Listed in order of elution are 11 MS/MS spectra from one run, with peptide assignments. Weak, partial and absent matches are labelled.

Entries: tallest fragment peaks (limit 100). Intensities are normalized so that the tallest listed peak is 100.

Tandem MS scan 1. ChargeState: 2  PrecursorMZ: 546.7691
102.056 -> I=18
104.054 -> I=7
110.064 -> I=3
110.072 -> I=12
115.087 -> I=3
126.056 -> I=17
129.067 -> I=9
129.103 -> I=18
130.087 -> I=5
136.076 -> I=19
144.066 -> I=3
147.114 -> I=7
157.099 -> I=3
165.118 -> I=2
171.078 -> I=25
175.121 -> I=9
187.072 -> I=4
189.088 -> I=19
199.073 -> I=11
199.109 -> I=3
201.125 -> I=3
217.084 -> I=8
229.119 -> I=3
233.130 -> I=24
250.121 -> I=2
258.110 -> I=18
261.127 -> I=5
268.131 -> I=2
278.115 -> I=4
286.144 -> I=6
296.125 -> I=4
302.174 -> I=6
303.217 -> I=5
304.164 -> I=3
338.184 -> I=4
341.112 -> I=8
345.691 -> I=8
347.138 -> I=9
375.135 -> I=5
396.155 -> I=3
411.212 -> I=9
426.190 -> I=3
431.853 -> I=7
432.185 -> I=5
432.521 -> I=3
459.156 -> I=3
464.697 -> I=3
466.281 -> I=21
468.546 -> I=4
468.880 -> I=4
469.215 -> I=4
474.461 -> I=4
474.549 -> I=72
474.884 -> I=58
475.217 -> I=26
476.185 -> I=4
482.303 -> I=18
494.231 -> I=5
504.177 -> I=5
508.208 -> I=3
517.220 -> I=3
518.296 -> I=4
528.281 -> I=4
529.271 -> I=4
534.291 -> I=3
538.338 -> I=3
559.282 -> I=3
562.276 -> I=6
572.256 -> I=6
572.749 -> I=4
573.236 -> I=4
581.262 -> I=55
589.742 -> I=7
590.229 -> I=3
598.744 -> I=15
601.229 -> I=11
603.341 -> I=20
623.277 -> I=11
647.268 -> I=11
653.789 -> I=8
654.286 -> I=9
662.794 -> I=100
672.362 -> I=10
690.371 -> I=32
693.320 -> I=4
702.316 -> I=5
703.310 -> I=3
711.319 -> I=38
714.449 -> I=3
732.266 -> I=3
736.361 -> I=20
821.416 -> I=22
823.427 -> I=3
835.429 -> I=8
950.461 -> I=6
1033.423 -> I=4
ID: AGEVLEAM[Oxidation]EK - strong, 90%
Elemental formula: C45H77N11O18S
Error: +6.2 ppm
Backbone bonds with an ion: 6 of 9
Protein match: Polyribonucleotide nucleotidyltransferase (pnp, A0A4V0YQN0)
Measured neutral mass: 1091.524 Da
Assignments: {"102.06": "imm(E)", "104.05": "imm(M)", "129.07": "b2", "129.10": "y1-H2O", "130.09": "y1-NH3", "147.11": "y1", "258.11": "b3", "494.23": "y4", "623.28": "y5", "672.36": "y6-CH4SO", "736.36": "y6", "835.43": "y7"}

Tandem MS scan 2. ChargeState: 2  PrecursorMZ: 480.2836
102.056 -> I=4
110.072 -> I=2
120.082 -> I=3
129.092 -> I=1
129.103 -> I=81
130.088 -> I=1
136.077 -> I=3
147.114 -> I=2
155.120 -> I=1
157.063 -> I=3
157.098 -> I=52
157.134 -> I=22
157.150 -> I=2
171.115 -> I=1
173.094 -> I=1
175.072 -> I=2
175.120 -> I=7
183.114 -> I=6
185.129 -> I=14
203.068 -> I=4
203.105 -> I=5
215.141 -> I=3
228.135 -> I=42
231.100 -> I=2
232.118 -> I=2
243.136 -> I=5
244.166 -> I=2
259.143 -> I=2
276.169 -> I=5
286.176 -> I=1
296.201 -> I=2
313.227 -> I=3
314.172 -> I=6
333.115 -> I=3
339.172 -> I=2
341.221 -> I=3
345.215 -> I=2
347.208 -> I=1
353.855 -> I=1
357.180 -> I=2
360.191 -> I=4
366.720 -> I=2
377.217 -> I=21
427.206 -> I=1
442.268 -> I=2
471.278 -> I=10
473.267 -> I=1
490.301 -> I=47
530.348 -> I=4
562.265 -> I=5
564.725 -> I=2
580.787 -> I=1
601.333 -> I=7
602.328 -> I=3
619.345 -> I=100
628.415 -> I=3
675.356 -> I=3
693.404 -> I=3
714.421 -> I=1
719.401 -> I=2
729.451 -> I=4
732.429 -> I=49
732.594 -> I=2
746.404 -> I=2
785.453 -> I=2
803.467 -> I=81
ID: GVALEITTR - very strong, 99%
Elemental formula: C41H74N12O14
Error: +8.2 ppm
Backbone bonds with an ion: 7 of 8
Protein match: PHP domain-containing protein (C3Y92_07795, A0A4P6HKI3)
Measured neutral mass: 958.553 Da
Assignments: {"102.06": "imm(E)", "129.10": "a2", "157.10": "b2", "157.13": "internal-AL-CO", "171.12": "internal-VA", "175.12": "y1", "185.13": "internal-AL", "203.11": "internal-TT", "215.14": "internal-IT", "228.14": "b3", "243.14": "internal-LE", "259.14": "y2-NH3", "276.17": "y2", "313.23": "a4", "314.17": "internal-ALE", "341.22": "b4", "360.19": "y3-NH3", "366.72": "y6^2+", "377.22": "y3", "471.28": "precursor-H2O^2+", "490.30": "y4", "601.33": "y5-H2O", "619.35": "y5", "714.42": "y6-H2O", "732.43": "y6", "803.47": "y7"}

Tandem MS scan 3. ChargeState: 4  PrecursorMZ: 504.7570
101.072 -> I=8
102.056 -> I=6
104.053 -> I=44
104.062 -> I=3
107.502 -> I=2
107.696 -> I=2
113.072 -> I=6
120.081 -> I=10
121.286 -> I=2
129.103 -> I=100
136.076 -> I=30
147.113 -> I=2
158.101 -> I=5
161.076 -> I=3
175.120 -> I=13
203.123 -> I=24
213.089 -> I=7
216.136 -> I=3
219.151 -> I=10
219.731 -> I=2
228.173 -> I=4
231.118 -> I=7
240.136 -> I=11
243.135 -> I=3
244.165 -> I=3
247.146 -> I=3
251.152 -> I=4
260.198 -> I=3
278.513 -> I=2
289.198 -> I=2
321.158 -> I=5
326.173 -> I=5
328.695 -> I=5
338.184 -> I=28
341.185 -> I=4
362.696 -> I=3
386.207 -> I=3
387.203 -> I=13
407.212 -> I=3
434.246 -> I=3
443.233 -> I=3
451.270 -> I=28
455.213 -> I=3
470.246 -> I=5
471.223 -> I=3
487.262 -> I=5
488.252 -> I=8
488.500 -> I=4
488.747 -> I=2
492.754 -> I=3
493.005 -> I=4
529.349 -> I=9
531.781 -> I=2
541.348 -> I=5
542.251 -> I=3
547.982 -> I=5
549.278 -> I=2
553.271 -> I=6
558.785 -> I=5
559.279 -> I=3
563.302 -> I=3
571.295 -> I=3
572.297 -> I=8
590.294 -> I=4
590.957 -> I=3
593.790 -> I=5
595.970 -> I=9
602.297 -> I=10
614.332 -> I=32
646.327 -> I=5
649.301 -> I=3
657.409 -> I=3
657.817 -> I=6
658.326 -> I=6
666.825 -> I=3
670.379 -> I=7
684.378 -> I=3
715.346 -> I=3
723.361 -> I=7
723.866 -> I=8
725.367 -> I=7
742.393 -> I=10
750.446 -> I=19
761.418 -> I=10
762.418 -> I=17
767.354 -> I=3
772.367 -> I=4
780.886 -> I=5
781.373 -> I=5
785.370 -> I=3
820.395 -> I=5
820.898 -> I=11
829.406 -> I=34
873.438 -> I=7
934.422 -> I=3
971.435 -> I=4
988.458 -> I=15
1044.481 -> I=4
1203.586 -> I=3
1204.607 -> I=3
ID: MVKPDLESKDMQYLYR - very strong, 99%
Elemental formula: C89H142N22O27S2
Error: +6.6 ppm
Backbone bonds with an ion: 14 of 15
Protein match: Elongation factor P (efp, A0A4V0YQX5)
Measured neutral mass: 2014.999 Da
Assignments: {"101.07": "imm(Q)", "102.06": "imm(E)", "104.05": "imm(M)", "136.08": "imm(Y)", "175.12": "y1", "203.12": "a2", "213.09": "internal-PD", "216.14": "internal-SK", "228.17": "internal-VK", "231.12": "b2", "243.14": "internal-LE", "321.16": "y2-NH3", "326.17": "internal-PDL", "338.18": "y2", "341.19": "internal-KPD", "407.21": "b7^2+", "434.25": "y3-NH3", "451.27": "y3", "455.21": "internal-PDLE", "542.25": "internal-PDLES", "553.27": "y13^3+", "558.79": "y8^2+", "571.30": "b5", "572.30": "b10^2+", "593.79": "y9-NH3^2+", "595.97": "y14^3+", "602.30": "y9^2+", "614.33": "y4", "657.82": "y10-H2O^2+", "666.83": "y10^2+", "684.38": "b6", "723.36": "y11^2+", "723.87": "y11^2+ M+1", "725.37": "y5-NH3", "742.39": "y5", "772.37": "y12-NH3^2+", "780.89": "y12^2+", "820.40": "y13-H2O^2+", "820.90": "y13-NH3^2+", "829.41": "y13^2+", "873.44": "y6", "971.44": "y7-NH3", "988.46": "y7", "1203.59": "y9"}

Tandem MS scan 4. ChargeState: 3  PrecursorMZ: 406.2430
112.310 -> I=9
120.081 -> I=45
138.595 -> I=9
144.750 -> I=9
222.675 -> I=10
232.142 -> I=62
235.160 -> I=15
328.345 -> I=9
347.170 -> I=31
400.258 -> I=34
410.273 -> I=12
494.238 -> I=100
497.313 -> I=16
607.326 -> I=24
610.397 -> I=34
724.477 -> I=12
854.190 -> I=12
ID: SLKAPLIFDGR - very strong, 99%
Elemental formula: C56H93N15O15
Error: +7.9 ppm
Backbone bonds with an ion: 6 of 10
Protein match: UDP-glucose 6-dehydrogenase (C3Y92_12650, A0A4P6I2H5)
Measured neutral mass: 1215.707 Da
Assignments: {"120.08": "imm(F)", "232.14": "y2", "347.17": "y3", "400.26": "b4", "494.24": "y4", "497.31": "b5", "607.33": "y5", "610.40": "b6"}

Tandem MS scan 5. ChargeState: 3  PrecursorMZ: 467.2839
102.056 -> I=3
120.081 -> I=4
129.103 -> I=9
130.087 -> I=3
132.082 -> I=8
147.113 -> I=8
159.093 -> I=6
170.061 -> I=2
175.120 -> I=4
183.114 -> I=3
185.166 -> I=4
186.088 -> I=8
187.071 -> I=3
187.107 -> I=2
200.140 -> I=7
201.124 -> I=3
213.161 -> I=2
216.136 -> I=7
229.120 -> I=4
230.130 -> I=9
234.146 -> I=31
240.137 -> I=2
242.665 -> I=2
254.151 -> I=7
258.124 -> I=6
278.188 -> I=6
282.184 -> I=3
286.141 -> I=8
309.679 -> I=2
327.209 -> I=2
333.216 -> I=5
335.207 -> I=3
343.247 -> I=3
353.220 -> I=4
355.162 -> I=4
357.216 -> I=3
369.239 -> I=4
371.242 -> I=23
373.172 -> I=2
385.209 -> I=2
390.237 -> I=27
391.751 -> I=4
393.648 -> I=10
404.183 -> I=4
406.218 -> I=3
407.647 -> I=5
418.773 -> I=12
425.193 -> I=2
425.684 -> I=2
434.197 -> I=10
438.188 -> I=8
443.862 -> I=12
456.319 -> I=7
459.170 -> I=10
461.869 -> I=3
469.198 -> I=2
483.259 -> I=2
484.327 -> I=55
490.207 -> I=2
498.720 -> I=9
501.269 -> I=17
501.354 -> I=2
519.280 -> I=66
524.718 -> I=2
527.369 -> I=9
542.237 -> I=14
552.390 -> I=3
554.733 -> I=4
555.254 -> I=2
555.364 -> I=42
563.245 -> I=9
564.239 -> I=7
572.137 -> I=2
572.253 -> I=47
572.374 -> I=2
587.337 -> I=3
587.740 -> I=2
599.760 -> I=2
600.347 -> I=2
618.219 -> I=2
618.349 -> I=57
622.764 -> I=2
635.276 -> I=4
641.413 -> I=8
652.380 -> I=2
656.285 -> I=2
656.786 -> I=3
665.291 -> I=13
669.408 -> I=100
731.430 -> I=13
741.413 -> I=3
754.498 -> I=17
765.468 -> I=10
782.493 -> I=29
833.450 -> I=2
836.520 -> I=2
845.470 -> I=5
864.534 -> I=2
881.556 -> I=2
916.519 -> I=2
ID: RTLLANLVEGVSK - very strong, 99%
Elemental formula: C61H110N18O19
Error: +7.4 ppm
Backbone bonds with an ion: 10 of 12
Protein match: Large ribosomal subunit protein uL6 (rplF, A0A4P6HSQ8)
Measured neutral mass: 1398.830 Da
Assignments: {"102.06": "imm(E)", "129.10": "y1-H2O", "130.09": "y1-NH3", "147.11": "y1", "185.17": "internal-LV-CO", "186.09": "internal-AN", "187.07": "internal-EG", "187.11": "y4-NH3^2+", "201.12": "internal-VE-CO", "213.16": "internal-LV", "216.14": "y2-H2O", "229.12": "internal-VE", "234.15": "y2", "242.67": "b4^2+", "278.19": "b5^2+", "286.14": "internal-VEG", "309.68": "y6^2+", "333.22": "y3", "335.21": "b6^2+", "343.25": "a3", "357.22": "y7-H2O^2+", "371.24": "b3", "373.17": "internal-EGVS", "385.21": "internal-VEGV", "390.24": "y4", "391.75": "b7^2+", "484.33": "b4", "501.27": "y5-H2O", "519.28": "y5", "527.37": "a5", "555.36": "b5", "618.35": "y6", "641.41": "a6", "652.38": "b6-NH3", "669.41": "b6", "731.43": "y7", "754.50": "a7", "765.47": "b7-NH3", "782.49": "b7", "845.47": "y8", "864.53": "b8-NH3", "881.56": "b8", "916.52": "y9"}

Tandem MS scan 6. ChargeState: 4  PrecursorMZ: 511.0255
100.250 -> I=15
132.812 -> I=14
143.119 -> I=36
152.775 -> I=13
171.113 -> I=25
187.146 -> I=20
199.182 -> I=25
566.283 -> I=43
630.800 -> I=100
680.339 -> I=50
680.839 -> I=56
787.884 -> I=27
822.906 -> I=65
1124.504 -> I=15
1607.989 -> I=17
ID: LLAVADVVEAMNSHRPYR - weak, 60%; something unlisted - weak, 40%
Measured neutral mass: 2040.073 Da
Assignments: {"143.12": "internal-AV-CO", "171.11": "internal-AV", "199.18": "a2", "566.28": "y9^2+", "630.80": "y10^2+", "680.34": "y11^2+", "680.84": "y11^2+ M+1", "822.91": "y14^2+"}

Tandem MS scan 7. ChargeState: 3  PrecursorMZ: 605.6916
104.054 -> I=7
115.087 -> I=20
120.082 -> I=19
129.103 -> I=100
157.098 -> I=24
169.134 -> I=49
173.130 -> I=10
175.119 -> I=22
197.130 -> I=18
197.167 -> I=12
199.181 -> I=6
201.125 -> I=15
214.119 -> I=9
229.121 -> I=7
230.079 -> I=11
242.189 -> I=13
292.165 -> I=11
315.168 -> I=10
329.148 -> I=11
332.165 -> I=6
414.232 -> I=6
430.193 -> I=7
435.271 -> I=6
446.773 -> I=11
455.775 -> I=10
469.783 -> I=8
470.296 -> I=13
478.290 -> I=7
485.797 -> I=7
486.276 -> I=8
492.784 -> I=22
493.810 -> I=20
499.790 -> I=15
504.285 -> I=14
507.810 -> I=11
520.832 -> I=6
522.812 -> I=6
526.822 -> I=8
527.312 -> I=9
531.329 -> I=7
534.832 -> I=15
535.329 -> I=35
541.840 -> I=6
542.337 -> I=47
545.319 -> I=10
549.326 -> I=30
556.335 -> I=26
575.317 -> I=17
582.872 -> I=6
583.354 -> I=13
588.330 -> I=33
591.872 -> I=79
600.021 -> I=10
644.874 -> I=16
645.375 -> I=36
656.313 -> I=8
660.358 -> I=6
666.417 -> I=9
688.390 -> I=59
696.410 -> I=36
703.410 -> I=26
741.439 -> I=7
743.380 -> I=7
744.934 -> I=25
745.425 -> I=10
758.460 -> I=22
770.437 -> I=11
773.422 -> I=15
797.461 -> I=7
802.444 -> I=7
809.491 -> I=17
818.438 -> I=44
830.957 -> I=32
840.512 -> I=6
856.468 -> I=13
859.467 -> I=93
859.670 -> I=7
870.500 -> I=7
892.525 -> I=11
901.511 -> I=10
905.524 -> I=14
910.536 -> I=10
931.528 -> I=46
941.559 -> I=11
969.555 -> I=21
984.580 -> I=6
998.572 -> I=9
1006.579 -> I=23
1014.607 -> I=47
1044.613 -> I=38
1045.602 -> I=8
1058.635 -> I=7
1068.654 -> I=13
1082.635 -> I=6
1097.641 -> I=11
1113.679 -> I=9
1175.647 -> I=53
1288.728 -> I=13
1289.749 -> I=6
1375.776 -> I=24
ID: LRDTPIITFINKLDR - very strong, 99%
Elemental formula: C82H139N23O23
Error: +6.4 ppm
Backbone bonds with an ion: 9 of 14
Protein match: Peptide chain release factor 3 (prfC, A0A4P6HGU9)
Measured neutral mass: 1814.053 Da
Assignments: {"120.08": "imm(F)", "175.12": "y1", "292.17": "b5^2+", "446.77": "b8-H2O^2+", "455.78": "b8^2+", "486.28": "b4", "531.33": "y4", "600.02": "precursor-NH3^3+", "645.38": "y5", "696.41": "b6", "741.44": "y6-NH3", "758.46": "y6", "809.49": "b7", "892.53": "b8-H2O", "905.52": "y7", "910.54": "b8", "1006.58": "y8"}
Another precursor seems to contribute: VGGDISIMLLDKASLER [z=3] - b2 157.10, b3 214.12, b4 329.15, y4 504.29, y5 575.32, y6 703.41, y7 818.44, y8 931.53, y9 1044.61, y10 1175.65, y12 1375.78

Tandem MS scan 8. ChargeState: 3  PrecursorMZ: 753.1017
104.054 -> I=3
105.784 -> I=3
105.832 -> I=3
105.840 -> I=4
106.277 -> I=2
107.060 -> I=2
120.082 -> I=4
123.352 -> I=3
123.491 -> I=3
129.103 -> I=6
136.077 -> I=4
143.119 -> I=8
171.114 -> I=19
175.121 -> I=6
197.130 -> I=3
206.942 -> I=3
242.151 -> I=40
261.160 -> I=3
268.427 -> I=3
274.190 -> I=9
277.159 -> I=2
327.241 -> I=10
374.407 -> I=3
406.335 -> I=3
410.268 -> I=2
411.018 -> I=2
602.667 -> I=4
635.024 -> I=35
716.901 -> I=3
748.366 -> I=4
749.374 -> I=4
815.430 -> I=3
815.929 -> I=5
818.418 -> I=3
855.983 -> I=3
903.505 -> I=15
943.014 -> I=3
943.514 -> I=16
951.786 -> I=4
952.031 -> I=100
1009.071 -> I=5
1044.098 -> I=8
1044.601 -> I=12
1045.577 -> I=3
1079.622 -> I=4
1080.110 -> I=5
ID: VAALPPYLFAEIDRVKAEVR - strong, 90%
Elemental formula: C105H169N27O28
Error: +9.0 ppm
Backbone bonds with an ion: 8 of 19
Protein match: Aminotransferase (C3Y92_10570, A0A4V0YQV7)
Measured neutral mass: 2256.283 Da
Assignments: {"120.08": "imm(F)", "136.08": "imm(Y)", "143.12": "a2", "171.11": "b2", "175.12": "y1", "242.15": "b3", "261.16": "internal-LF", "274.19": "y2", "716.90": "y12^2+", "903.51": "y15^2+", "943.01": "y16-H2O^2+", "943.51": "y16-NH3^2+", "952.03": "y16^2+", "1044.10": "y18^2+", "1044.60": "y18^2+ M+1", "1079.62": "y19^2+"}

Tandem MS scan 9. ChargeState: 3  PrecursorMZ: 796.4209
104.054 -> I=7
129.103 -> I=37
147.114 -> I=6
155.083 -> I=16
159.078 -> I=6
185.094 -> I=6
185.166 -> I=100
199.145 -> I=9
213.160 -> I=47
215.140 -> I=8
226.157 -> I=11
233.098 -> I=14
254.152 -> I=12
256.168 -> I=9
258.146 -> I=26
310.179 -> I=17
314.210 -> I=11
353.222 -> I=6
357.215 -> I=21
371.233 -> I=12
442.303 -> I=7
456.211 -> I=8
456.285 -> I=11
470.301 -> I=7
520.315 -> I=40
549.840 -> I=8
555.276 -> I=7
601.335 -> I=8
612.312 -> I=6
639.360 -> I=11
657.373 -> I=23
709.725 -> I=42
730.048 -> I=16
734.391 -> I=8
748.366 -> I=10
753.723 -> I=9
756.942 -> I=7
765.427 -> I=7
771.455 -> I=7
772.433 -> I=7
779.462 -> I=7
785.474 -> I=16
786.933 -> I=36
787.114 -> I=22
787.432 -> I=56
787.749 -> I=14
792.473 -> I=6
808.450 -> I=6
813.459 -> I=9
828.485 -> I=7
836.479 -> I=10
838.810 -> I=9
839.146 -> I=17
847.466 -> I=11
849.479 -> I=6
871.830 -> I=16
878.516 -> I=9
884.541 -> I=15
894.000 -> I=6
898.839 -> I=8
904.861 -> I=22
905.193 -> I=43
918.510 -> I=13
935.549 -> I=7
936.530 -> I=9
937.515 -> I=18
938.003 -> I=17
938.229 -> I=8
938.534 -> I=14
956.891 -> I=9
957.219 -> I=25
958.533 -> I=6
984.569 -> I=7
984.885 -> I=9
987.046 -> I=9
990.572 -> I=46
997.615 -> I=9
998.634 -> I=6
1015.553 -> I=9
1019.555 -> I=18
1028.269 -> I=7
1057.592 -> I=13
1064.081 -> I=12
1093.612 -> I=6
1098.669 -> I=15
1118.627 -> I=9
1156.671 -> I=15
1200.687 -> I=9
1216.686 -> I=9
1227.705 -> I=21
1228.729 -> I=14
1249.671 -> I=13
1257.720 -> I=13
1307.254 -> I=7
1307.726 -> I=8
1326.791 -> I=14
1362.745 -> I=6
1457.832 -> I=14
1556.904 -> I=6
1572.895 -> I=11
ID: EMPGVSDVPIIMVTALTSKQDR - very strong, 99%
Elemental formula: C102H175N27O34S2
Error: +7.2 ppm
Backbone bonds with an ion: 14 of 21
Protein match: Two-component system response regulator (C3Y92_15415, A0A4P6HS41)
Measured neutral mass: 2386.241 Da
Assignments: {"104.05": "imm(M)", "233.10": "a2", "709.73": "y20^3+", "734.39": "y6", "786.93": "y14^2+", "787.43": "y14^2+ M+1", "836.48": "y15^2+", "847.47": "y7", "894.00": "y16^2+", "918.51": "y8", "937.52": "y17^2+", "987.05": "y18^2+", "1015.55": "y19^2+", "1019.56": "y9", "1064.08": "y20^2+", "1118.63": "y10", "1249.67": "y11", "1362.75": "y12", "1457.83": "y13-H2O", "1572.90": "y14"}

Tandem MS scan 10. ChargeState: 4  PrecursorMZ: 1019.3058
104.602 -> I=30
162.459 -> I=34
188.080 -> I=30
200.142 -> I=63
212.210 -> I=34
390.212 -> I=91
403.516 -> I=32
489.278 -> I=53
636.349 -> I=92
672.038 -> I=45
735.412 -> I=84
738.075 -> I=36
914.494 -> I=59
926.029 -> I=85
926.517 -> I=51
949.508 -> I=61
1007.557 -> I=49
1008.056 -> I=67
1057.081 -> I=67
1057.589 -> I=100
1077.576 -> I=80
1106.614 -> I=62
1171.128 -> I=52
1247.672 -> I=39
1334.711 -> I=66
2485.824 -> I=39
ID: NIPKEMLPVYNKPVVQYVVEEAQASGLQDVVFVTNR - strong, 90%
Elemental formula: C184H293N47O55S
Error: +15.8 ppm
Backbone bonds with an ion: 13 of 35
Protein match: UTP--glucose-1-phosphate uridylyltransferase (galU, A0A4P6HL27)
Measured neutral mass: 4073.194 Da
Assignments: {"200.14": "a2", "390.21": "y3", "489.28": "y4", "636.35": "y5", "672.04": "b17^3+", "735.41": "y6", "738.08": "b19^3+", "926.03": "b16^2+", "949.51": "y8", "1007.56": "b17^2+", "1008.06": "b17^2+ M+1", "1057.08": "b18^2+", "1057.59": "b18^2+ M+1", "1077.58": "y9", "1106.61": "b19^2+", "1171.13": "b20^2+", "1247.67": "y11", "1334.71": "y12"}

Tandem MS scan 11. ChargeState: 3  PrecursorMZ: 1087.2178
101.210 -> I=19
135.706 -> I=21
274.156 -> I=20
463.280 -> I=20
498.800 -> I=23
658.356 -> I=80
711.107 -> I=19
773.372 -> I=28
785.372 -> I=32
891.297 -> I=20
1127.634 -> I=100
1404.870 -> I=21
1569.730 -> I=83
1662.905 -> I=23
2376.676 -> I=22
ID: RQLLETLAAMPGFYVPEFFEFDPETGVR - weak, 60%; something unlisted - weak, 40%
Measured neutral mass: 3258.632 Da
Assignments: {"463.28": "b8^2+", "498.80": "b9^2+", "658.36": "y6", "785.37": "y13^2+", "1127.63": "b10", "1569.73": "y13"}

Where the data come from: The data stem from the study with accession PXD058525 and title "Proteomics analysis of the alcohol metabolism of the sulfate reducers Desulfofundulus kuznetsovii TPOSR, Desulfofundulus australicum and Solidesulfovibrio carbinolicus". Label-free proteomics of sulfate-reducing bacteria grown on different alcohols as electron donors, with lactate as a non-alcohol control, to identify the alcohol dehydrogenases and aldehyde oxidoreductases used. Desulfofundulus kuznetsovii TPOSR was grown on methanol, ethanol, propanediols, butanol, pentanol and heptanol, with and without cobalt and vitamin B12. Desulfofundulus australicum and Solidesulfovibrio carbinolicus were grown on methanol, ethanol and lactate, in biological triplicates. Sample details: material: cells; genotype: wild type; treatment: electron donor: ethanol; dose: 20 mM; medium: sulfate basal medium with cobalt and vitamin B12; time: mid-exponential phase. The proteins underwent trypsin digestion. These are HCD spectra acquired on Orbitrap Exploris 480.